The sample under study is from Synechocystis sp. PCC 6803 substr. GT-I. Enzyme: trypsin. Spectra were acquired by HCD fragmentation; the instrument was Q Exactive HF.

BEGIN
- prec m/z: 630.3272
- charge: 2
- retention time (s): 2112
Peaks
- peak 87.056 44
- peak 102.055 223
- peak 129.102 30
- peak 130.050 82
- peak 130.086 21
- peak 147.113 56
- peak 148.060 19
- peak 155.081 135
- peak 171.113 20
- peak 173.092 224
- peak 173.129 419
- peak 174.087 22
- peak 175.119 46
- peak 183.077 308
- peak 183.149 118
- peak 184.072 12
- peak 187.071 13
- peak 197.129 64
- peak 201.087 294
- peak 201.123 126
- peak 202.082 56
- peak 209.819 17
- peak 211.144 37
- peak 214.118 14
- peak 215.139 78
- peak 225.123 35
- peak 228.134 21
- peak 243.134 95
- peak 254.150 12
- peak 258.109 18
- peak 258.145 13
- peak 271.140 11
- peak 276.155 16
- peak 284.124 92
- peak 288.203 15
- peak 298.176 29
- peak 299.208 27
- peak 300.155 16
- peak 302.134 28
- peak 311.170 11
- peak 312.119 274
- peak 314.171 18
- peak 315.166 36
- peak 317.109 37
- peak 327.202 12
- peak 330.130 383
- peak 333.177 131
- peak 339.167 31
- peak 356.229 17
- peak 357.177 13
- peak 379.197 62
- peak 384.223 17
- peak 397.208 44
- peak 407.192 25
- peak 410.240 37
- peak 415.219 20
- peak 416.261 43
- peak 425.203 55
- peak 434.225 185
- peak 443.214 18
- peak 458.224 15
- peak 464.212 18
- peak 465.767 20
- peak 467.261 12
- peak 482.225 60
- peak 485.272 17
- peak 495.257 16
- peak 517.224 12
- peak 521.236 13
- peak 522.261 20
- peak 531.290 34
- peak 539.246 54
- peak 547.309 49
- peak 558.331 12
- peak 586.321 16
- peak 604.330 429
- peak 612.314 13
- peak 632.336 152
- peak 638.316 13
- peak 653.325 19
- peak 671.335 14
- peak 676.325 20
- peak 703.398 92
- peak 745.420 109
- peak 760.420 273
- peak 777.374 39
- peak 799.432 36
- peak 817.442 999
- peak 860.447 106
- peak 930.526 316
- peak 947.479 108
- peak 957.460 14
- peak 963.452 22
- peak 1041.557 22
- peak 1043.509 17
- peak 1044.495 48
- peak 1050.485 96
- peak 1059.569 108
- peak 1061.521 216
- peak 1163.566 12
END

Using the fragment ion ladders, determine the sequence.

The precursor is at m/z 630.3272, its charge is 2+, and its neutral mass is 1258.640 Da.

y ions in order from the C-terminus, measured from water plus a proton (19.018):
y1 147.113: +128.095 = K
y2 276.155: +129.042 = E
y3 333.177: +57.022 = G
y4 434.225: +101.048 = T
y5 547.309: +113.084 = L/I
y6 604.330: +57.021 = G
y7 703.398: +99.068 = V
y8 760.420: +57.022 = G
y9 817.442: +57.022 = G
y10 930.526: +113.084 = L/I
y11 1059.569: +129.043 = E
Gap between the last y ion and the whole peptide (MH+): 200.08 = possibly A + E (order not shown)

Reading the b ions from the N-terminus, with a proton (1.007) as the start:
b2 201.087: +200.080 = possibly A + E (order not shown)
b3 330.130: +129.043 = E
b4 443.214: +113.084 = L/I

So far the sequence reads (200.080 Da)ELGGVGLTGEK, with masses in place of the unread parts. Read L as L or I.

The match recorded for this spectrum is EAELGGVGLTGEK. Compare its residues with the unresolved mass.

200.080 = EA (calculated 200.080)
Whole peptide: calculated 1258.640 Da, measured 1258.640.

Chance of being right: 0.99
Fragment ions: a1 (102.06) | y1-H2O (129.10) | y1-NH3 (130.09) | y1 (147.11) | int LG (171.11) | a2 (173.09) | b2-H2O (183.08) | int GE (187.07) | int LT-H2O (197.13) | b2 (201.09) | int GGV (214.12) | int LT (215.14) | int EL-H2O (225.12) | int LGG (228.13) | int EL (243.13) | y2-H2O (258.15) | int GGVG (271.14) | y2 (276.16) | int ELG (300.16) | a3 (302.13) | b3-H2O (312.12) | int AEL (314.17) | y3-H2O (315.17) | int LGGV (327.20) | b3 (330.13) | y3 (333.18) | int ELGG (357.18) | a4 (415.22) | b4-H2O (425.20) | y4 (434.23) | b4 (443.21) | y10(2+) (465.77) | b5-H2O (482.23) | b6-H2O (539.25) | y5 (547.31) | y6-H2O (586.32) | y6 (604.33) | b7-H2O (638.32) | y7 (703.40) | y8 (760.42) | y9-H2O (799.43) | y9 (817.44) | y10 (930.53) | y11-H2O (1041.56) | y11 (1059.57)